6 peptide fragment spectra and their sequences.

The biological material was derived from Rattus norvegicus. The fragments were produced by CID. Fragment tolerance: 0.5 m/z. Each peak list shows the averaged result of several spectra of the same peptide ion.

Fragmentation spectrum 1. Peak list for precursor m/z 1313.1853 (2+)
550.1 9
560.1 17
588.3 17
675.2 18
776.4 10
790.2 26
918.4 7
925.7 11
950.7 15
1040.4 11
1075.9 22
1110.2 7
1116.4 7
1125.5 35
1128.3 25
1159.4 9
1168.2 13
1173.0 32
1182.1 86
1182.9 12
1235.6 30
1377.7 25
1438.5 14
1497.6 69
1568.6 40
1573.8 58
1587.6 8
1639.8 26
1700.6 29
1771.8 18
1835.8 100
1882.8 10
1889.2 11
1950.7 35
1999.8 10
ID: FDVLLSDPVAAC(cam)GELIAEVLHIPF
Assignment confidence: near certain
Bonds covered: 12 of 23
Fragment assignments: a5 = 560.1, b5 = 588.3, b6 = 675.2, b7 = 790.2, y17(2+) = 918.4, b10-NH3 = 1040.4, y20(2+) = 1075.9, b11-H2O = 1110.2, b21-H2O(2+) = 1116.4, b21(2+) = 1125.5, b11 = 1128.3, y22-H2O(2+) or b22-H2O(2+) = 1173.0, y22(2+) or b22(2+) = 1182.1, y13 = 1497.6, y14 = 1568.6, b15 = 1587.6, y15 = 1639.8, b16 = 1700.6, b17 = 1771.8, y17 = 1835.8, b18-H2O = 1882.8, y18 = 1950.7, b19 = 1999.8

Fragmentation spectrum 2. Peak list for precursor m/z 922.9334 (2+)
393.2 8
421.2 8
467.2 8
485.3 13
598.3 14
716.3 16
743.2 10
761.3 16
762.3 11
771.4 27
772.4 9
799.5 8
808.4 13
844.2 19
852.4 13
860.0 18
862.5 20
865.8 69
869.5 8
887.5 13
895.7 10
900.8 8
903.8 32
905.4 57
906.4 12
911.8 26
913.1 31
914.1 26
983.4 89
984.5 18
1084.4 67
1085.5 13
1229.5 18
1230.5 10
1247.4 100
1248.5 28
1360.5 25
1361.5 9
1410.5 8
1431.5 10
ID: GGDLAAIYTPDAQHC(cam)QK
Assignment confidence: near certain
Bonds covered: 9 of 16; Protein match: Plasma kallikrein (Klkb1, P14272)
Fragment assignments: b6-H2O = 467.2, b6 = 485.3, b7 = 598.3, y12(2+) = 716.3, b8-H2O or y13-H2O(2+) = 743.2, b8 = 761.3, y6 = 771.4, y6+i = 772.4, y14-H2O(2+) = 799.5, y14(2+) = 808.4, b9 = 862.5, y15(2+) = 865.8, y7-NH3 = 869.5, y8 = 983.4, y8+i = 984.5, y9 = 1084.4, y9+i = 1085.5, y10-H2O = 1229.5, y10-H2O+i = 1230.5, y10 = 1247.4, y10+i = 1248.5, y11 = 1360.5, y11+i = 1361.5, b14 = 1410.5, y12 = 1431.5

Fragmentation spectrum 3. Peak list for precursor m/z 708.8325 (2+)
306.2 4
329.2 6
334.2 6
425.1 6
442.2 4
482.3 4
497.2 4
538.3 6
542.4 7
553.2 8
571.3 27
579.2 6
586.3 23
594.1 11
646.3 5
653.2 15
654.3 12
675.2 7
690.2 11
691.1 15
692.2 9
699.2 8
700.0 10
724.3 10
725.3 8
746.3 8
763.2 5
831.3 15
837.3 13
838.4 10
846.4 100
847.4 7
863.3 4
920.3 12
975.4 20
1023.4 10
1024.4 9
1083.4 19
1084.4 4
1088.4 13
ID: AGAELEPYPC(cam)PGR
Assignment confidence: very likely
Bonds covered: 3 of 12; Protein match: Hypocretin neuropeptide precursor (Hcrt, O55232)
Fragment assignments: b5 = 442.2, b6-H2O = 553.2, b6 = 571.3, y5 = 586.3, precursor-H2O(2+) = 700.0, b8 = 831.3, y7 = 846.4, y7+i = 847.4, y8 = 975.4, y9 or b10 = 1088.4

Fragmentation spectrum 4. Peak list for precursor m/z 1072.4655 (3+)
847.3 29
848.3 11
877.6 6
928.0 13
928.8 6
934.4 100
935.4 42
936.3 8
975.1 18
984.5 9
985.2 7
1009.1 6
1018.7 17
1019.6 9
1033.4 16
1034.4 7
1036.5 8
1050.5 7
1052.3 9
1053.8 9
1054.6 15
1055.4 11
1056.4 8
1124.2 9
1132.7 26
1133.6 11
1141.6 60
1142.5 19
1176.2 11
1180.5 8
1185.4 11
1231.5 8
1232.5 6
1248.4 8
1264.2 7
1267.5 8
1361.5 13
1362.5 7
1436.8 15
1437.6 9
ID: ETIGPQQGC(cam)GGYLTEDNQSFVSPDSDSNGR
Assignment confidence: very likely
Bonds covered: 9 of 29; Protein match: Cubilin (Cubn, O70244)
Fragment assignments: y8 = 847.3, y8+i = 848.3, y16(2+) = 877.6, y17(2+) = 928.0, y9 = 934.4, y9+i = 935.4, b18(2+) = 975.1, y18(2+) = 984.5, b19(2+) = 1018.7, y10 = 1033.4, y10+i = 1034.4, b21-H2O(2+) = 1132.7, b21(2+) = 1141.6, b22-H2O(2+) = 1176.2, y11 = 1180.5, b22(2+) = 1185.4, y23(2+) or b12-NH3 = 1231.5, b12 = 1248.4, y12 = 1267.5, b13 = 1361.5, b13+i = 1362.5, y27(2+) = 1436.8

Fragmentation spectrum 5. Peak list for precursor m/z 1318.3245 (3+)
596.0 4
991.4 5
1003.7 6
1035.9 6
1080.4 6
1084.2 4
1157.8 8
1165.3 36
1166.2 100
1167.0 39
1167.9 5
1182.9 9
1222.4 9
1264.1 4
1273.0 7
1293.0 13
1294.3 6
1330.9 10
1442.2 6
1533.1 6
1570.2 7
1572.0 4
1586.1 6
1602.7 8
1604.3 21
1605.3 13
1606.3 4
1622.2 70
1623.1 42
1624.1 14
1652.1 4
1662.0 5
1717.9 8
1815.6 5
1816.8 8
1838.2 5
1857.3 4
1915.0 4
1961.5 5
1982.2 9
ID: ASPAPIIVNTDTLDTIPYVNGTEIEYEFEEITLER
Assignment confidence: very likely
Bonds covered: 8 of 34; Protein match: Disks large homolog 2 (Dlg2, Q63622)
Fragment assignments: y9 = 1165.3, y19(2+) = 1166.2, y20(2+) = 1222.4, y22(2+) = 1330.9, b28(2+) = 1533.1, y27(2+) = 1602.7, b30(2+) = 1662.0, b33-H2O(2+) = 1816.8, b19 = 1982.2

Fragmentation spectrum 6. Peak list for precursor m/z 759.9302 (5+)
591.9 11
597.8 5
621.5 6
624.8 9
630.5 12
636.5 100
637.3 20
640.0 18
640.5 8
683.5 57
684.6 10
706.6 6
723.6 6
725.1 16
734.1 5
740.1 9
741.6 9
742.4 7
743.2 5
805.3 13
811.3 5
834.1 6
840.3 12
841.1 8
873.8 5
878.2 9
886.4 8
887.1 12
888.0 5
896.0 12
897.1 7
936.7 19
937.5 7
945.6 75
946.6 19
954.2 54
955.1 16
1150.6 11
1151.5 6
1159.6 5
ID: C(cam)QPGYHGDGFHC(cam)ASDTVPEDSISGLKPC(cam)EYQQR
Assignment confidence: very likely
Bonds covered: 6 of 32; Protein match: Nidogen-2 (Nid2, B5DFC9)
Fragment assignments: y16(3+) = 636.5, y10(2+) = 640.0, y11(2+) = 683.5, y12(2+) = 740.1, y19(3+) = 741.6, b23(3+) = 840.3, b16(2+) = 896.0, b17(2+) = 945.6, y16(2+) = 954.2, b21-H2O(2+) = 1150.6, b21(2+) = 1159.6